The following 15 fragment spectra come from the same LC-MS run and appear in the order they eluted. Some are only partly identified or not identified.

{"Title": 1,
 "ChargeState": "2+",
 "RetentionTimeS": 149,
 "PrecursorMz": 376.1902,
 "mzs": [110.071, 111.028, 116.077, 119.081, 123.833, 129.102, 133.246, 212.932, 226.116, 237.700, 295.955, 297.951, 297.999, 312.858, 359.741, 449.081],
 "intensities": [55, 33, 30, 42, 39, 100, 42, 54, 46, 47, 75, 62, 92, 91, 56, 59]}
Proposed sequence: no peptide assigned
Observed mass: 750.366 Da

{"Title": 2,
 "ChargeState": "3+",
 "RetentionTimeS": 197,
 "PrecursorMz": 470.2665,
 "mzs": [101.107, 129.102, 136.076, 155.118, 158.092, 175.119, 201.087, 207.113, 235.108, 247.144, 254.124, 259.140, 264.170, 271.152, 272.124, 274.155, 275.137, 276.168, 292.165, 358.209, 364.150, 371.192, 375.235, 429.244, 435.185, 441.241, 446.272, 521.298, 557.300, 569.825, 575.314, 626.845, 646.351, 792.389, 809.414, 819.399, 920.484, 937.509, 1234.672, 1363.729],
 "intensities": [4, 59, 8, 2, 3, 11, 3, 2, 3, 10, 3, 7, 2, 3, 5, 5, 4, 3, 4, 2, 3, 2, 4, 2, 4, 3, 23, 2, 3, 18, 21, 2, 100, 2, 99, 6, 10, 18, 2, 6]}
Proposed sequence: no reliable match
Observed mass: 1407.778 Da

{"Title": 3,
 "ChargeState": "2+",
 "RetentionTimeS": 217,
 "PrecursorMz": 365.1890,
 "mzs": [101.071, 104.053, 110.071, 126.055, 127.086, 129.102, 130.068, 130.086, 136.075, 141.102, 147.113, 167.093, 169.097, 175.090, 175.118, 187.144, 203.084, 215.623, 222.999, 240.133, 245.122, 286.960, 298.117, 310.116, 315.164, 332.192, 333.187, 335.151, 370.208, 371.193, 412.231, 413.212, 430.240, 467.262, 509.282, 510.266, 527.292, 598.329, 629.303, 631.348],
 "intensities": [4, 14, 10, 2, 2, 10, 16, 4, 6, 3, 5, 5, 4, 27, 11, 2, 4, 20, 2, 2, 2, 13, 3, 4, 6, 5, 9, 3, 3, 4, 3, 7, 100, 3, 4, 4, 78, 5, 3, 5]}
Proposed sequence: MAPPSAR
Certainty: toss-up, 60%
Other possibilities: MAPPASR (long shot, 25%)
Observed mass: 728.363 Da
Interpreted peaks for the first candidate:
imm(M): 104.053
internal-AP-CO: 141.102
internal-AP: 169.097
a2: 175.090
y1: 175.118
b2: 203.084
y4^2+: 215.623
y3: 333.187
y4-H2O: 412.231
y4-NH3: 413.212
y4: 430.240
y5-H2O: 509.282
y5-NH3: 510.266
y5: 527.292
y6: 598.329

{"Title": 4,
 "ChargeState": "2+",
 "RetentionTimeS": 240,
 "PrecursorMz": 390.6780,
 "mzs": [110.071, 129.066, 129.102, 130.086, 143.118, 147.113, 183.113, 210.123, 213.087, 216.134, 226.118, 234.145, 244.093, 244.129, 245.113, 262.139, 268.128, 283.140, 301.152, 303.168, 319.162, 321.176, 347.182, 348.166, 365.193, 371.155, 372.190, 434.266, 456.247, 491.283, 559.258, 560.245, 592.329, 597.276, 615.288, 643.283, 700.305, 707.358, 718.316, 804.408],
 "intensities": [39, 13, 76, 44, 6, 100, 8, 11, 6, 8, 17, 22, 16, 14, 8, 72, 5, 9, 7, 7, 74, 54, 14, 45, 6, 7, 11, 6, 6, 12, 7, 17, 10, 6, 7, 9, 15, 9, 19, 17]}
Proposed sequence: no confident match
Observed mass: 779.341 Da

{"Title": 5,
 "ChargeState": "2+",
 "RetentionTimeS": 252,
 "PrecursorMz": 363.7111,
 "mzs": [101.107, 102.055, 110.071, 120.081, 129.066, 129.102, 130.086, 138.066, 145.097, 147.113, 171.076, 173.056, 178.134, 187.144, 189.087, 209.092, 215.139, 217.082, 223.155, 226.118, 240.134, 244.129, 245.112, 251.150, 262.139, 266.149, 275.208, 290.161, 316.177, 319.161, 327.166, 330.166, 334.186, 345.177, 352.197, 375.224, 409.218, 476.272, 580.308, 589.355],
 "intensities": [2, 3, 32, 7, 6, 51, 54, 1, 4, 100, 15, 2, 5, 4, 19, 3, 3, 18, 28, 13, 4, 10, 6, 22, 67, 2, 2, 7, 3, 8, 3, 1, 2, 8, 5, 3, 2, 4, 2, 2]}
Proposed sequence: no reliable match
Observed mass: 725.408 Da

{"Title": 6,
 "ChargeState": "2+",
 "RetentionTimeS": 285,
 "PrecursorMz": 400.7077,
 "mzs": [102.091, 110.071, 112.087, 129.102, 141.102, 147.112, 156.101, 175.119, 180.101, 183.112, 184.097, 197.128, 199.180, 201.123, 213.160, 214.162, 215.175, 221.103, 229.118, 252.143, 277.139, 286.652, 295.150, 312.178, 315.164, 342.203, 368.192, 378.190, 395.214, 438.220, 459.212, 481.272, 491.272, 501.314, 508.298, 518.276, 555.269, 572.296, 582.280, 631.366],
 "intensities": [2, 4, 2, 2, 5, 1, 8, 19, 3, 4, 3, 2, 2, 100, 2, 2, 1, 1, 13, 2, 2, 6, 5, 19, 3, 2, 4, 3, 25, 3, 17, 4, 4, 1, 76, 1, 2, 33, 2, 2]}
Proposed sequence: no confident match
Observed mass: 799.401 Da

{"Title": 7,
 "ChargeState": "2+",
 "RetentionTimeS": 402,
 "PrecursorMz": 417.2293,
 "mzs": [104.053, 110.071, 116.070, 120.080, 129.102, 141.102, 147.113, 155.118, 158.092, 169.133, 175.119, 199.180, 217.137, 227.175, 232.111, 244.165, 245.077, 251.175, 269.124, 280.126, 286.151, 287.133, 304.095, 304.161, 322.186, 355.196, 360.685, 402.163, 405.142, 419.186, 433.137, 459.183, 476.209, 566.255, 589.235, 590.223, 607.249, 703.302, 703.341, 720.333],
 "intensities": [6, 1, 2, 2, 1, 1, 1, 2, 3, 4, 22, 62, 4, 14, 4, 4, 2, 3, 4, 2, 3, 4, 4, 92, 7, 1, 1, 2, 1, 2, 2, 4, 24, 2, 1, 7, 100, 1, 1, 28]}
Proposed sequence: unidentified
Observed mass: 832.444 Da

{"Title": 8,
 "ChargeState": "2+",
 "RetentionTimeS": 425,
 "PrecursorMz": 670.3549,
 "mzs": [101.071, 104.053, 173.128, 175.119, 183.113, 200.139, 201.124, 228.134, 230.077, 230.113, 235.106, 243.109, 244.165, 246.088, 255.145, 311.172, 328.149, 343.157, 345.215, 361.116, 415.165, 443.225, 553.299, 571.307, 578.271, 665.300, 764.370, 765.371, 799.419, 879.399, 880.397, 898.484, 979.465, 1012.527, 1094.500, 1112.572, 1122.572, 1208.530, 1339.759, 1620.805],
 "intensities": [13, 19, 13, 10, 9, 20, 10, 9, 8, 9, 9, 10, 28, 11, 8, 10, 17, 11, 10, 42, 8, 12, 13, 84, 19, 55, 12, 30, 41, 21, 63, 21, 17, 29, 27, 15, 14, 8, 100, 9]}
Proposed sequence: KPFGEIDSRYK
Certainty: toss-up, 50%
Observed mass: 1338.695 Da
Interpreted peaks:
y4: 553.299
b9-H2O: 1012.527

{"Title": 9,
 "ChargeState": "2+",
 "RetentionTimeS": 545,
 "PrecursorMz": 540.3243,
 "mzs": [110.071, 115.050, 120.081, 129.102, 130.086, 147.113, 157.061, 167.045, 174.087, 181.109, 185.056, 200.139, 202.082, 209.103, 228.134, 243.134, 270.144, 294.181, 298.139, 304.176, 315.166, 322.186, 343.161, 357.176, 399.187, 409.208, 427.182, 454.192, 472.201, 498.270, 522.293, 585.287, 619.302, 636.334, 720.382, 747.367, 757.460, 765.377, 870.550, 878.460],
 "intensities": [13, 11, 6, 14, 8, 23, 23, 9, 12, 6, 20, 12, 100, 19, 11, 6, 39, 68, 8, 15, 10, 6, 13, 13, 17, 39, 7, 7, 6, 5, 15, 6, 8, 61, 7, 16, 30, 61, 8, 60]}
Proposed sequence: no confident match
Observed mass: 1078.634 Da

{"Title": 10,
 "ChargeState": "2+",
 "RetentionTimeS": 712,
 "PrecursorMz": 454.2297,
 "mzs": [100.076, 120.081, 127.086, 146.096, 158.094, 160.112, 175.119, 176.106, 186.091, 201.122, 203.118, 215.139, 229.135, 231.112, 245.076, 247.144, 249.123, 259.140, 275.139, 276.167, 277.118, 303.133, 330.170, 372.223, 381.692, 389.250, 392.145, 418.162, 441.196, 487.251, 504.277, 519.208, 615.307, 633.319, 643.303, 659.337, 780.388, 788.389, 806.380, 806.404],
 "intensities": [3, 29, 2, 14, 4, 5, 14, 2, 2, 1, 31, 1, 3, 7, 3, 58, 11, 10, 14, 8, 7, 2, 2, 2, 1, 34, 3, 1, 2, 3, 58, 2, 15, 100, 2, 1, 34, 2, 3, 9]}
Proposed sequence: not identified
Observed mass: 906.445 Da

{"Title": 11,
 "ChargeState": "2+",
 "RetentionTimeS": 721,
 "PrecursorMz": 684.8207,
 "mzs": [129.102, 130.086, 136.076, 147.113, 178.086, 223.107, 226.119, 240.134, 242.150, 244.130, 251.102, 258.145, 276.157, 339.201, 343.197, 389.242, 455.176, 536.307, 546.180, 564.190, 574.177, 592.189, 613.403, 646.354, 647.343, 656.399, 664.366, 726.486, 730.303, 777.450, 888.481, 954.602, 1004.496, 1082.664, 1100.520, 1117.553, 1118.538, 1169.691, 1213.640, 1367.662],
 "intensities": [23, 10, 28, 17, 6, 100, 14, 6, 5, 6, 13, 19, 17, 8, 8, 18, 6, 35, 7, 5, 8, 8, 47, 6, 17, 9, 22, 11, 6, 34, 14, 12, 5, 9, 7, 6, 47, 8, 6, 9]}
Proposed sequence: unknown
Observed mass: 1367.627 Da

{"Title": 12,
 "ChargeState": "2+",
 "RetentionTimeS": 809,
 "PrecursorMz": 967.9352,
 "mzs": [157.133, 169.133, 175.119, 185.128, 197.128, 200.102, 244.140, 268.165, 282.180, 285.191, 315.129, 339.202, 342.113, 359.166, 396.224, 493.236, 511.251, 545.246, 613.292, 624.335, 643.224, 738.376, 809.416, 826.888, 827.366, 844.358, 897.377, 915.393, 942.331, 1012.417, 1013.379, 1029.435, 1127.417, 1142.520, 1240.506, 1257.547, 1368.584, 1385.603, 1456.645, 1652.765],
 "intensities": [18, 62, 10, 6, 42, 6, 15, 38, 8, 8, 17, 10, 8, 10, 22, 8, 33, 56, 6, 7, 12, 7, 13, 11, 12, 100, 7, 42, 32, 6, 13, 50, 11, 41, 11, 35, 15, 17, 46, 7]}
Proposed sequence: not identified
Observed mass: 1933.856 Da

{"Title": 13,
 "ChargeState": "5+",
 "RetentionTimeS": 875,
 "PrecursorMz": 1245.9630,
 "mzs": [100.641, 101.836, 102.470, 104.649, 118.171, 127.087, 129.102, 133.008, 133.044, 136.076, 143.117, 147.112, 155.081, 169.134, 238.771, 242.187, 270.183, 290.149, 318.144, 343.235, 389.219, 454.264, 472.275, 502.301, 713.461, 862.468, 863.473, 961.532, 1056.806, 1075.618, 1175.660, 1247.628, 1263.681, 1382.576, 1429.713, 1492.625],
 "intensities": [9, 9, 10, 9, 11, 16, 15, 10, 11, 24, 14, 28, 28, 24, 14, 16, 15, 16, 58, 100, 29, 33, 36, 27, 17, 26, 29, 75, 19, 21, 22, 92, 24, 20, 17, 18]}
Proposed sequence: no peptide assigned
Observed mass: 6224.779 Da

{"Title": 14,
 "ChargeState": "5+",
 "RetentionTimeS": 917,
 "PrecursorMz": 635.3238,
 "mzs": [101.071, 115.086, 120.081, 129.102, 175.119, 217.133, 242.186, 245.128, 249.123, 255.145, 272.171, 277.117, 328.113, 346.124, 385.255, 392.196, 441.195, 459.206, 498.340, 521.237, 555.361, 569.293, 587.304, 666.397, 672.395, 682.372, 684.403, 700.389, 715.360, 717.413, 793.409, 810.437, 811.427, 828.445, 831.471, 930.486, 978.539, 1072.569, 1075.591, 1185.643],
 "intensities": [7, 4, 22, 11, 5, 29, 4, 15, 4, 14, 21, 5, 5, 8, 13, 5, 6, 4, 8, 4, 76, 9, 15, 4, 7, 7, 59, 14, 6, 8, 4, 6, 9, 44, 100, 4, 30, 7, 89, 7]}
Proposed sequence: no confident match
Observed mass: 3171.583 Da

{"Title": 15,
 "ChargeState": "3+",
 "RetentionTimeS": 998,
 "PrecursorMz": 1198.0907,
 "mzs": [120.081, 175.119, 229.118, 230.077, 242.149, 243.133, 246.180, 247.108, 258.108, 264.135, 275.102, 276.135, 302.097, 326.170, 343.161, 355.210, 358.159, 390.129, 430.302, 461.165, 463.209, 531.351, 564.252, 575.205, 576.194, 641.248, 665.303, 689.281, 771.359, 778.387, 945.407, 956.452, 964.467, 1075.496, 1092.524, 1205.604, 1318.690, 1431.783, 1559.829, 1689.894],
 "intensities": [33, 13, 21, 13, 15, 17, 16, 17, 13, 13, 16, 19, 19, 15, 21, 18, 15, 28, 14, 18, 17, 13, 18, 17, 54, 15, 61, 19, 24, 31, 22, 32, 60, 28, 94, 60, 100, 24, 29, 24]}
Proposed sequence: no confident match
Observed mass: 3591.250 Da

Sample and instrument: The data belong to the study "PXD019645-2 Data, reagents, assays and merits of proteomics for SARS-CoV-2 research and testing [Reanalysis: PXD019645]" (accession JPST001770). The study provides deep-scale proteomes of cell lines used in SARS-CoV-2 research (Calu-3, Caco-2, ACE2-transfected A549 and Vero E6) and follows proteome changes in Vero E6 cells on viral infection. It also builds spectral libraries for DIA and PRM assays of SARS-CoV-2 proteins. Protease: trypsin. The data come from Orbitrap Fusion Lumos.